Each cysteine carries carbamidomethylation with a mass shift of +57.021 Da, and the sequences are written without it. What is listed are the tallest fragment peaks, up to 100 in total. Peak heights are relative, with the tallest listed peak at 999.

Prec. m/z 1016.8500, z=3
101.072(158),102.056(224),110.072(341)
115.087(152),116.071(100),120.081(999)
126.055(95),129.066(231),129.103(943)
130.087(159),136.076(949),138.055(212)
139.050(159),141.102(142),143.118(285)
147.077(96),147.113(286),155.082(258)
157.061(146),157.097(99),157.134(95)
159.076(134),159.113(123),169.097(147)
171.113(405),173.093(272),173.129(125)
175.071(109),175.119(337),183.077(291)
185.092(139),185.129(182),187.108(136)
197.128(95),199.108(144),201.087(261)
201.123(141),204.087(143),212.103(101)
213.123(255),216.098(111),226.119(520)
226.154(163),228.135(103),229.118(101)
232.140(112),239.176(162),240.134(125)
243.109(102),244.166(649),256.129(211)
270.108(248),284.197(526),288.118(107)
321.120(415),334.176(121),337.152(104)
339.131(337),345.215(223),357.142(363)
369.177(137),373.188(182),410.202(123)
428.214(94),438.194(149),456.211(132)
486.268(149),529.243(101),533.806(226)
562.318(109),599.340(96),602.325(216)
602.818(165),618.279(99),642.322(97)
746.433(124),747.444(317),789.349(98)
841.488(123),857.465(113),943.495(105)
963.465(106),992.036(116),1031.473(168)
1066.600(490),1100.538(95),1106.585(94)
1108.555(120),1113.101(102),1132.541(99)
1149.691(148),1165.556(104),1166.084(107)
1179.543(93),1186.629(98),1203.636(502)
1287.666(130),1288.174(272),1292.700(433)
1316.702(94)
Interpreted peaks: 147.113 (y1), 244.166 (y2), 345.215 (y3), 747.444 (y13++), 1113.101 (y19++), 1186.629 (y20++), 1287.666 (y22++), 201.087 (b2), 288.118 (b3), 129.103 (y1-H2O), 130.087 (y1-NH3), 226.154 (y2-H2O), 183.077 (b2-H2O), 270.108 (b3-H2O), 357.142 (b4-H2O), 456.211 (b5-H2O), 102.056 (a1), 173.093 (a2), 428.214 (internal-EIAN), 101.072 (Q immonium), 120.081 (F immonium), 1288.174 (y22++ isotope)
Ranking:
- EASSVSDFNQNFEVPNRIIEIANKTPK isolated at M+1: 0.85
Mods: none
Bonds covered: 9 of 26
Source protein: Myeloid cell nuclear differentiation antigen (MNDA, P41218)
Neutral mass: 3047.528 Da (M+1 peak)
Order not shown by the fragments: E1-A2, S4-V5, S6-D7, N9-V14, P15-K24

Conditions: The specimen is from Homo sapiens. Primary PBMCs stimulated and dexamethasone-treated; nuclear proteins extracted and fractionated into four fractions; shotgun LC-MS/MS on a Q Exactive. The sample: material: peripheral blood mononuclear cells; treatment: inflammatory stimulation plus dexamethasone; extract: nuclear proteins; method: Q Exactive LC-MS/MS. The peptides come from proteins digested with trypsin. Fragmentation used: HCD.